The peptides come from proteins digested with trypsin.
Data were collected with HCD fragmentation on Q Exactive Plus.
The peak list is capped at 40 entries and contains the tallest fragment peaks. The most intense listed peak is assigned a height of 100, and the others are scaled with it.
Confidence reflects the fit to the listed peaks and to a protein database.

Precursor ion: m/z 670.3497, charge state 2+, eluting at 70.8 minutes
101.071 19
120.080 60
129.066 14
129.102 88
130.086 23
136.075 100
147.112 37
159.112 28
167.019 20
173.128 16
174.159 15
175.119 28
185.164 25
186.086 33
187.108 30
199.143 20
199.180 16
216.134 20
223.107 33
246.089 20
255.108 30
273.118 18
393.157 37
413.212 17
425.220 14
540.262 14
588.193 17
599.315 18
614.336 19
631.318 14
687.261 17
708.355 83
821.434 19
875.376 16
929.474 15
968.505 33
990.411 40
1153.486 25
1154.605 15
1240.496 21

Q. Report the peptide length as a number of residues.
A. Its length is 12 residues.

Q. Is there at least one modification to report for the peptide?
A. No, none.

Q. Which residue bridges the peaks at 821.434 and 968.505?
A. The spacing comes out at 147.071. That corresponds to phenylalanine (F), residue mass 147.068.

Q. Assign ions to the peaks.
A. 147.11: y1, 540.26: y4, 708.36: y6, 821.43: y7, 968.51: y8, 1154.61: y10, 186.09: b2, 273.12: b3, 129.10: y1-H2O, 130.09: y1-NH3, 255.11: b3-H2O, 159.11: int(SV-CO), 187.11: int(SV), 101.07: Imm-Q, 120.08: Imm-F, 136.08: Imm-Y

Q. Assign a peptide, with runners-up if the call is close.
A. GQSVFIPAYTEK
Estimated confidence: confident

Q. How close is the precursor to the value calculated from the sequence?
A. Error +2.1 ppm vs. calculated m/z 670.3483.

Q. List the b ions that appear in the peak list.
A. b2 and b3.

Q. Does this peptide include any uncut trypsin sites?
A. There are none.